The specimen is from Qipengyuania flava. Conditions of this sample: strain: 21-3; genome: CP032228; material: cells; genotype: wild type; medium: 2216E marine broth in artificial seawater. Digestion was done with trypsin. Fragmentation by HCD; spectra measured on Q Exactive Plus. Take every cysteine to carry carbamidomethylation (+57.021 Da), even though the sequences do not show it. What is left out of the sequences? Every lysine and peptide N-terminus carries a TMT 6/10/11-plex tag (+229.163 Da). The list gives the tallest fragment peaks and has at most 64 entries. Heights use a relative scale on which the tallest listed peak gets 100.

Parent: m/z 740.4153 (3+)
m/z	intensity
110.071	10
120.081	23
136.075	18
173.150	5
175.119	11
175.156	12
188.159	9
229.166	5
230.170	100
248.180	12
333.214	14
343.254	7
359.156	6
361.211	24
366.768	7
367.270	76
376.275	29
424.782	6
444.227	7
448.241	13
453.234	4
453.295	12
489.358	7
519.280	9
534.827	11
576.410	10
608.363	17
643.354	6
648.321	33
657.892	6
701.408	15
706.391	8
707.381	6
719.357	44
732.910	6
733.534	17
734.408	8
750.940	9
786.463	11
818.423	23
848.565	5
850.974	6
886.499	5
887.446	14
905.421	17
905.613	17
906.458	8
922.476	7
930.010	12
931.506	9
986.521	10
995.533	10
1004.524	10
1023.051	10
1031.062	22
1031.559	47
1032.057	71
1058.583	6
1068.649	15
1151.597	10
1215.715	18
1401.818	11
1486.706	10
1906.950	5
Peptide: MSAEAVSVFYGDKK [firm]
Chemical formula: C92[13C]12H166N19[15N]3O28S
Theoretical neutral mass: 2218.2276 Da
Precursor mass error: -1.6 ppm
Bonds covered: 13 of 13
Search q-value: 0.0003
Source protein: Phosphate ABC transporter ATP-binding protein (pstB, A0A222EUY9)
Position in protein: 15-28
Protein's organism: Qipengyuania flava
Neutral mass: 2218.224 Da
Order not fixed by the main ion series: none
Identified fragments:
110.071	10	unknown
120.081	23	Imm-F
136.075	18	Imm-Y
173.150	5	unknown
175.119	11	unknown
175.156	12	unknown
188.159	9	unknown
229.166	5	unknown
230.170	100	intact tag
248.180	12	unknown
333.214	14	a1
343.254	7	unknown
359.156	6	internal-SAEA
361.211	24	b1
366.768	7	unknown
367.270	76	y2^2
376.275	29	y1
424.782	6	y3^2
444.227	7	unknown
448.241	13	b2
453.234	4	unknown
453.295	12	y4^2
489.358	7	unknown
519.280	9	b3
534.827	11	y5^2
576.410	10	unknown
608.363	17	y6^2
643.354	6	unknown
648.321	33	b4
657.892	6	y7^2
701.408	15	y8^2
706.391	8	unknown
707.381	6	unknown
719.357	44	b5
732.910	6	unknown
733.534	17	y2
734.408	8	precursor-H2O^3
750.940	9	y9^2
786.463	11	y10^2
818.423	23	b6
848.565	5	y3
850.974	6	y11^2
886.499	5	y12^2
887.446	14	b7-H2O
905.421	17	unknown
905.613	17	unknown
906.458	8	unknown
922.476	7	b13^2
930.010	12	y13^2
931.506	9	unknown
986.521	10	b8-H2O
995.533	10	unknown
1004.524	10	b8
1023.051	10	unknown
1031.062	22	unknown
1031.559	47	unknown
1032.057	71	unknown
1058.583	6	unknown
1068.649	15	y5
1151.597	10	b9
1215.715	18	y6
1401.818	11	y8
1486.706	10	b12
1906.950	5	unknown